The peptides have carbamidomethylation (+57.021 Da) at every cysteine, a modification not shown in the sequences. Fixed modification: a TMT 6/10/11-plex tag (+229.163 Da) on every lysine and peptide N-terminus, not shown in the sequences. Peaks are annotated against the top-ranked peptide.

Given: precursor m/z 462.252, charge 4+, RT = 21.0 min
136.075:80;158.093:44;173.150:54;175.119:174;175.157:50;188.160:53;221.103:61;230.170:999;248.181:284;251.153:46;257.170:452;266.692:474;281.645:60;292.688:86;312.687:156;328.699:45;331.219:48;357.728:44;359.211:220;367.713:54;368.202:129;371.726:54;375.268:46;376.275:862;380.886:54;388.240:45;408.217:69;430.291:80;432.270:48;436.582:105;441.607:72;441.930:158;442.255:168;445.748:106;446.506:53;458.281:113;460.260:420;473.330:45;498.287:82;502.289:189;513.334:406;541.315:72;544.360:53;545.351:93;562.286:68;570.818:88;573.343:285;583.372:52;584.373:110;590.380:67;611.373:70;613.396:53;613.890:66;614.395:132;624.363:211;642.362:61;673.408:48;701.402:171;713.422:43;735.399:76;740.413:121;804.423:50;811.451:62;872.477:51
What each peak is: 175.119 = y1 | 266.692 = y2²⁺ | 445.748 = y5²⁺ | 502.289 = y6²⁺ | 570.818 = y7²⁺ | 380.886 = y7³⁺ | 359.211 = b1 | 458.281 = b2 | 158.093 = y1-NH3 | 872.477 = y5-H2O | 541.315 = b3-CH4SO | 642.362 = b4-CH4SO | 331.219 = a1 | 230.170 = cleaved tag
Top candidate: EVM[Oxidation]THINEDKR (confidence 99%)
PTMs: oxidation on M3 | Backbone bonds with an ion: 7 of 10 | Observed mass: 1844.979 Da

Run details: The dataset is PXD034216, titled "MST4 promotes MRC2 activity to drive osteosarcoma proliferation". Organism(s): Homo sapiens. Sample details: strain: SaOS-2; material: osteosarcoma cells; tmt mix: MST4 overexpression and empty vector control, three replicates each. Protein digestion was performed with trypsin. The measurements used Orbitrap Fusion as the mass spectrometer and HCD for fragmentation.